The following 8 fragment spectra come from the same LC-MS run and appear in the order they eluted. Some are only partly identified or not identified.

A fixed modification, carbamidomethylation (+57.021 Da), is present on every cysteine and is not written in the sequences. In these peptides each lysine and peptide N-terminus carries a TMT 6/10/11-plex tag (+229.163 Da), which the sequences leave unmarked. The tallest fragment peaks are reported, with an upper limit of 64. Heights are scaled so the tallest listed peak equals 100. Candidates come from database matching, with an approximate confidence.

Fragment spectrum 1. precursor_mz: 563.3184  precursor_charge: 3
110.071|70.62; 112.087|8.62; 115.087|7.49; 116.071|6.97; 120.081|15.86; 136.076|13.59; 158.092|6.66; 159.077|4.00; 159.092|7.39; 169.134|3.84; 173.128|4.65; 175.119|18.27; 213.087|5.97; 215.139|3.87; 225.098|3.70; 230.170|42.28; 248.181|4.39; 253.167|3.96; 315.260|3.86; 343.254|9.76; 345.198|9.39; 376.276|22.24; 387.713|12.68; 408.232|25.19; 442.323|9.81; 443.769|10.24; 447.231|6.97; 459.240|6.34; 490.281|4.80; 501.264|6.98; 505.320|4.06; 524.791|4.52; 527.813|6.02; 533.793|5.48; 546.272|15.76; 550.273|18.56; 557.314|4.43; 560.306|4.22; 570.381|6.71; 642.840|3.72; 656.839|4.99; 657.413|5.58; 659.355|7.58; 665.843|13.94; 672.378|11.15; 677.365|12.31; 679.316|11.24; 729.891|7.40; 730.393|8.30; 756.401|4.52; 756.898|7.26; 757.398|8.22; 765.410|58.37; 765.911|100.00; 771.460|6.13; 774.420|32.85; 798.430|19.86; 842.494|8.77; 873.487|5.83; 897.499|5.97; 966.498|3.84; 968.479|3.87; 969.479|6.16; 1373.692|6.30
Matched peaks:
230.17	tag ion
774.42	y(5)+
408.23	b(5)++
376.28	y(1)+
798.43	b(5)-NH3+
546.27	b(3)+
387.71	y(5)++
677.37	y(4)+
672.38	y(10)++
345.20	b(1)+
112.09	imm R-NH3
757.40	y(5)-NH3+
659.36	b(4)+
459.24	b(2)+
897.50	b(6)-NH3+
873.49	y(6)+
656.84	b(10)++
557.31	p-H2O+++
505.32	y(2)+
Proposed peptide: DNSLRVPN(+0.98)GEK [95%]
Theoretical neutral mass: 1686.9306 Da
Backbone bonds with an ion: 9 of 10
Measured neutral mass: 1686.933 Da

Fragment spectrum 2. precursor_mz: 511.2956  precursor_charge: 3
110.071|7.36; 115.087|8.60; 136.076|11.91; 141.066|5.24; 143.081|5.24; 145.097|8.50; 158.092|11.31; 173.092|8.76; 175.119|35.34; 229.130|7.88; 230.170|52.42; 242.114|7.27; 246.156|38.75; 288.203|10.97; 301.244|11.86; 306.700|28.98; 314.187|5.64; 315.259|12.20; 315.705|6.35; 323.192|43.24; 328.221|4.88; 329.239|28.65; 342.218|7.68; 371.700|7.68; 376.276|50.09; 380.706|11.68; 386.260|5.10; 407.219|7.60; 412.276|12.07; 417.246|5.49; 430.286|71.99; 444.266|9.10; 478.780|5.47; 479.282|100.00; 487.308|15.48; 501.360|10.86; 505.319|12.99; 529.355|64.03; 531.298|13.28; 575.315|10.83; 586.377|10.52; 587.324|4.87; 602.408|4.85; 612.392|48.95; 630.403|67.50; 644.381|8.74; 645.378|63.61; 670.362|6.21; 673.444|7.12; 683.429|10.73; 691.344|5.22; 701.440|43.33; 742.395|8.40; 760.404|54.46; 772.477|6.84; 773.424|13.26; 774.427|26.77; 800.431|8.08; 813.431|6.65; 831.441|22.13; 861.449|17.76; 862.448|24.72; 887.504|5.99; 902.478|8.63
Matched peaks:
430.29	b(2)+
630.40	b(4)+
529.36	b(3)+
645.38	y(4)+
760.40	y(5)+
230.17	tag ion
376.28	y(1)+
612.39	b(4)-H2O+
701.44	b(5)+
323.19	y(4)++
329.24	b(1)+
831.44	y(6)+
487.31	y(2)-H2O+
505.32	y(2)+
412.28	b(2)-H2O+
301.24	a(1)+
380.71	y(5)++
501.36	a(3)+
683.43	b(5)-H2O+
173.09	internal TA
902.48	y(7)+
115.09	internal AA-CO
145.10	internal TA-CO
742.40	y(5)-H2O+
371.70	y(5)-H2O++
407.22	y(6)-H2O++
673.44	a(5)+
772.48	b(6)+
813.43	y(6)-H2O+
887.50	b(7)+
314.19	y(4)-H2O++
141.07	internal GT(-18.01)
143.08	internal AA
602.41	a(4)+
Proposed peptide: VTVTAADGT(-18.01)EK [80%]; VTVTAADGTE(-18.01)K [5%]
Measured neutral mass: 1530.865 Da

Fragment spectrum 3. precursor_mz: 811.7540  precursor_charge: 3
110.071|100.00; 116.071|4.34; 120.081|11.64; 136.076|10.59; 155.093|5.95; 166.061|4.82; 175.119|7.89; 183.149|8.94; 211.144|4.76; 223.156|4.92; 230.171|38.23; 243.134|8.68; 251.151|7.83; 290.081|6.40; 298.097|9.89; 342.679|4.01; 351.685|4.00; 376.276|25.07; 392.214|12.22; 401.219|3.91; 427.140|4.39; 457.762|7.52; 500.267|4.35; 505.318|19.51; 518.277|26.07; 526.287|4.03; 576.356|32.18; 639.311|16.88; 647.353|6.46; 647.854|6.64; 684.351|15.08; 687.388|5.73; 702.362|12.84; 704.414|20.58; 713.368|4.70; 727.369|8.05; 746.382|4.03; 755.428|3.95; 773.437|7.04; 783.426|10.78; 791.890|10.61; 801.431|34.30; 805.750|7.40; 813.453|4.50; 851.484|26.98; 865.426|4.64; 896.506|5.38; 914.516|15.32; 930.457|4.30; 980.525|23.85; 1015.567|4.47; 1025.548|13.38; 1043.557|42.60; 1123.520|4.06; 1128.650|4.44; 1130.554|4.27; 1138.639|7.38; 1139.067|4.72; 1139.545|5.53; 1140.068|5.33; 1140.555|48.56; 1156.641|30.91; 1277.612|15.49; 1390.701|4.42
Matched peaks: nothing assigned
Proposed peptide: no confident match
Measured neutral mass: 2432.240 Da

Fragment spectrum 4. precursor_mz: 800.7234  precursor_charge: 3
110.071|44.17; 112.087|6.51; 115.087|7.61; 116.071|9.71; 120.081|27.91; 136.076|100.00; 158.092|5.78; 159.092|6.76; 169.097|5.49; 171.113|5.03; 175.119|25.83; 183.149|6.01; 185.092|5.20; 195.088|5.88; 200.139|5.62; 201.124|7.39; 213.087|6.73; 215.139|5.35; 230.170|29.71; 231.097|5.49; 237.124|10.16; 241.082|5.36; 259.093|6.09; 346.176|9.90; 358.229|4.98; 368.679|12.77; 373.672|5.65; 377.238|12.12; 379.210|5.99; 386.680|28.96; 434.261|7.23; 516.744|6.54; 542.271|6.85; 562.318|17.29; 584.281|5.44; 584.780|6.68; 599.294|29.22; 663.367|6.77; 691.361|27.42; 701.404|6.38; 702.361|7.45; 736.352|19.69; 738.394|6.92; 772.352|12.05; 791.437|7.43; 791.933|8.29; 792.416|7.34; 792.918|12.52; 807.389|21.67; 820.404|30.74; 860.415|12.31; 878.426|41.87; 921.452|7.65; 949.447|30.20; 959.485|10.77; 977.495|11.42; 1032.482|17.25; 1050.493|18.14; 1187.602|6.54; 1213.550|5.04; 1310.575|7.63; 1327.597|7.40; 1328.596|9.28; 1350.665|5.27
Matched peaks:
136.08	imm Y
110.07	imm H
878.43	y(8)+
820.40	b(5)+
949.45	b(6)+
230.17	tag ion
599.29	y(5)+
120.08	imm F
691.36	b(4)+
175.12	y(1)+
807.39	y(7)+
736.35	y(6)+
1050.49	b(7)+
562.32	b(3)+
1032.48	b(7)-H2O+
368.68	y(6)++
377.24	b(1)+
977.50	y(9)+
921.45	a(6)+
1310.58	b(9)+
792.42	a(5)+
434.26	b(2)+
542.27	y(4)+
663.37	a(4)+
213.09	internal ET-H2O
1187.60	y(11)+
112.09	imm R-NH3
259.09	internal EE
379.21	y(3)+
195.09	internal HG
158.09	y(1)-NH3+
231.10	internal ET
241.08	internal EE-H2O
1350.67	y(12)+
1213.55	b(8)+
171.11	internal VA
Proposed peptide: FGQEEETYN(-17.03)IVAAHGYFGR [70%]
Measured neutral mass: 2399.148 Da

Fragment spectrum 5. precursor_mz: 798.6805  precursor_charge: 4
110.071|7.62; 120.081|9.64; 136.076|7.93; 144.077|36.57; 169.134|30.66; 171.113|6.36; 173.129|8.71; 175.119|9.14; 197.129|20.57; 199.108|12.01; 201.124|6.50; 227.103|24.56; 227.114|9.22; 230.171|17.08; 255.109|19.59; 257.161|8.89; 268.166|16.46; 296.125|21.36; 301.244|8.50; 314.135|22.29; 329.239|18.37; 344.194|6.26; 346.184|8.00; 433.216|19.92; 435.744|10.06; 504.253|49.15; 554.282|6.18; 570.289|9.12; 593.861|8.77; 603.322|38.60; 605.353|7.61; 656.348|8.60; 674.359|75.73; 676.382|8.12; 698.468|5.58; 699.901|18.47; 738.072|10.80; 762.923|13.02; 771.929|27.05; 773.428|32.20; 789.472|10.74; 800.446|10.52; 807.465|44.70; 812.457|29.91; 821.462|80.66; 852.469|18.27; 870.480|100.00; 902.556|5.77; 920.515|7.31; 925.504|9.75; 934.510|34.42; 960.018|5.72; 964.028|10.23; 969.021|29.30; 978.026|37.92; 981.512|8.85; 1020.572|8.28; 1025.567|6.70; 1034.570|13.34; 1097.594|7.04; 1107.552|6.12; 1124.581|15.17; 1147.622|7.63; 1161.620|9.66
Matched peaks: nothing assigned
Proposed peptide: none found
Measured neutral mass: 3190.693 Da

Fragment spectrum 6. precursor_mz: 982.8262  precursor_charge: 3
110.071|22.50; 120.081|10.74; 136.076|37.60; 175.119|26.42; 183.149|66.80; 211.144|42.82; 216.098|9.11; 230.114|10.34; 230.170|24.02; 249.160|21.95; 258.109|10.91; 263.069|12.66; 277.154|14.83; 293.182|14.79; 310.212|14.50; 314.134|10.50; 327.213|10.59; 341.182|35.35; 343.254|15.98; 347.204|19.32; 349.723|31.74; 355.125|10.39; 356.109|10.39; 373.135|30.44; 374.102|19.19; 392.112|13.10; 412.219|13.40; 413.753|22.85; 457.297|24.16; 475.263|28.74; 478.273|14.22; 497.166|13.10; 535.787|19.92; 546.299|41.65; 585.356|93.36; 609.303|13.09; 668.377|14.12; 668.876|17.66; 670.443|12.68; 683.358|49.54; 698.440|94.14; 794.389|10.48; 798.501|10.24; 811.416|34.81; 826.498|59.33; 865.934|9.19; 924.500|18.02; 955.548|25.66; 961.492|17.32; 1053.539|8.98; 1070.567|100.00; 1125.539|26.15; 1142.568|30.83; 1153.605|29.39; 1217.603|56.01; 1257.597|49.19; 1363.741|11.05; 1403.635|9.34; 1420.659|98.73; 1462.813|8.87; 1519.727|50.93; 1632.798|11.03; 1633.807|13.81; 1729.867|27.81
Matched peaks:
1070.57	b(7)+
1420.66	y(11)+
698.44	b(4)+
585.36	b(3)+
183.15	internal PL-CO
826.50	b(5)+
1217.60	b(8)+
1519.73	y(12)+
683.36	y(6)+
1257.60	y(10)+
211.14	internal PL
546.30	y(5)+
136.08	imm Y
811.42	y(7)+
1142.57	y(9)+
373.14	internal QED
1153.61	b(8)-CH4SO+
475.26	y(4)+
1729.87	y(14)+
175.12	y(1)+
1125.54	y(9)-NH3+
955.55	b(6)+
457.30	b(2)+
230.17	tag ion
110.07	imm H
347.20	y(3)+
374.10	internal EDM(+15.99)-H2O
924.50	y(8)+
961.49	p-CH4SO+++
343.25	b(1)+
310.21	internal PLV
1633.81	y(13)+ iso1
392.11	internal EDM(+15.99)
497.17	internal YDW(+31.99)
670.44	a(4)+
263.07	internal DM(+15.99)
1363.74	b(10)-CH4SO+
1632.80	y(13)+
258.11	internal QE
794.39	y(7)-NH3+
355.13	internal QED-H2O
230.11	internal QE-CO
798.50	a(5)+
1403.64	y(11)-NH3+
1053.54	b(7)-NH3+
1462.81	b(11)-CH4SO+
Proposed peptide: LNQLQEDM(+15.99)PLVYDW(+31.99)LQHAQATR [90%]
Theoretical neutral mass: 2945.4544 Da
Backbone bonds with an ion: 20 of 21
Measured neutral mass: 2945.457 Da

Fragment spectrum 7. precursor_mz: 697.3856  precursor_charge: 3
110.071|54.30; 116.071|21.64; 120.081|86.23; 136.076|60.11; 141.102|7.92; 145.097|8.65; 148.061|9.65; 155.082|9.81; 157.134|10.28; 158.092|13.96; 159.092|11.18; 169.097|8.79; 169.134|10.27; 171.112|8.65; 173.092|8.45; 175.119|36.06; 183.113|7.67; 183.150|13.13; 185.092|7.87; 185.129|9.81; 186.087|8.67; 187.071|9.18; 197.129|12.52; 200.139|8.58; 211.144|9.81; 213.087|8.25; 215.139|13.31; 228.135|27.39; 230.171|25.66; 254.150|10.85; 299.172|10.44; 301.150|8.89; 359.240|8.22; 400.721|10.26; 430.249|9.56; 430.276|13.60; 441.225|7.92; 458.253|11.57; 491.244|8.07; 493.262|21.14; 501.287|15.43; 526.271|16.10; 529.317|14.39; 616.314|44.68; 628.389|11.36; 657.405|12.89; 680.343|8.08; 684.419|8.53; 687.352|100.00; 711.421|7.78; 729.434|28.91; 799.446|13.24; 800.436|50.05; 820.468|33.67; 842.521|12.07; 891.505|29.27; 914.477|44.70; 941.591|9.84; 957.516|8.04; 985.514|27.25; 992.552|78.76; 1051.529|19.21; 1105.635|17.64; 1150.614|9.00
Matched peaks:
687.35	b(5)+
992.55	y(9)+
136.08	imm Y
800.44	b(6)+
914.48	b(7)+
616.31	b(4)+
175.12	y(1)+
820.47	y(7)+
891.51	y(8)+
228.14	internal LN
985.51	b(8)+
230.17	tag ion
1105.64	y(10)+
501.29	b(3)+
158.09	y(1)-NH3+
430.28	y(4)+
215.14	internal IT
657.41	y(6)+
197.13	internal IT-H2O
299.17	internal ALN
157.13	internal AL-CO
155.08	internal TA-H2O
185.13	internal AL
430.25	b(2)+
187.07	internal AN(+0.98)
186.09	internal NA
145.10	internal TA-CO
200.14	internal LN-CO
173.09	internal TA
359.24	y(3)+
957.52	a(8)+
Proposed peptide: AEAN(+0.98)ALNAITAYNLALAR [99%]
Theoretical neutral mass: 2089.1371 Da
Backbone bonds with an ion: 14 of 17
Measured neutral mass: 2089.135 Da

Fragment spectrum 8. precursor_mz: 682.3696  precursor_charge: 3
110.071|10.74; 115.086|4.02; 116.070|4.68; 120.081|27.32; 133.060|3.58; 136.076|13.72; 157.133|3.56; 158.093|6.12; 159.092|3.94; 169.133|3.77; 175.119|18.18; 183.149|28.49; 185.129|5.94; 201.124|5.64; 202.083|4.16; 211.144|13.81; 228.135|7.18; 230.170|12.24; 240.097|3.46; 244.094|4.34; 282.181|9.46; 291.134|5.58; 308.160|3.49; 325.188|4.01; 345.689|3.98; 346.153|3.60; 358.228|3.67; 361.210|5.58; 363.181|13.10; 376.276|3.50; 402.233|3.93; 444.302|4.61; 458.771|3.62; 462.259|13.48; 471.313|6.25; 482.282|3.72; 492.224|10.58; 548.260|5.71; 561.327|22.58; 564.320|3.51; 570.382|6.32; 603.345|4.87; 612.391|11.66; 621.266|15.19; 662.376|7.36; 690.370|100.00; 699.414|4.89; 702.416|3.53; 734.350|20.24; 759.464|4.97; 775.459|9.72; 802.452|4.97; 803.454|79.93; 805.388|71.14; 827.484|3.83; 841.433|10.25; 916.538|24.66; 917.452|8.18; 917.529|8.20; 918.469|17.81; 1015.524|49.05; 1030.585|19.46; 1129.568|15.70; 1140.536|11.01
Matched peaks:
690.37	b(4)+
803.45	b(5)+
805.39	y(7)+
1015.52	y(9)+
183.15	internal PI-CO
916.54	b(6)+
561.33	b(3)+
734.35	y(6)+
1030.59	b(7)+
175.12	y(1)+
918.47	y(8)+
1129.57	y(10)+
621.27	y(5)+
211.14	internal PI
462.26	b(2)+
363.18	y(3)+
230.17	tag ion
492.22	y(4)+
775.46	a(5)+
282.18	internal PIA
917.53	b(6)+ iso1
662.38	a(4)+
228.14	internal IN
158.09	y(1)-NH3+
185.13	internal IA
201.12	internal TV
361.21	b(1)+
325.19	internal INP
346.15	y(3)-NH3+
157.13	internal IA-CO
Proposed peptide: MTVELINPIAIEQ(+0.98)GMR [99%]
Theoretical neutral mass: 2044.0900 Da
Backbone bonds with an ion: 14 of 15
Protein match: Elongation factor Tu (tuf, P33171)
Measured neutral mass: 2044.087 Da

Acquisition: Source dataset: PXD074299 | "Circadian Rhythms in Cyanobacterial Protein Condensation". The sample under study is from Synechococcus elongatus PCC 7942 = FACHB-805. The study asks how the circadian clock controls glycogen metabolism in the cyanobacterium Synechococcus elongatus PCC 7942, focusing on rhythmic condensation of glycogen synthase GlgA. Cells collected at dawn and dusk were separated into insoluble pellet and soluble supernatant fractions, and their proteomes were compared by TMT-labelled quantitative proteomics. Recorded for this sample: strain: PCC 7942; time: dawn; extract: insoluble pellet fraction. Proteins were proteolysed with trypsin. The spectra come from Orbitrap Fusion Lumos, and fragmentation was by HCD.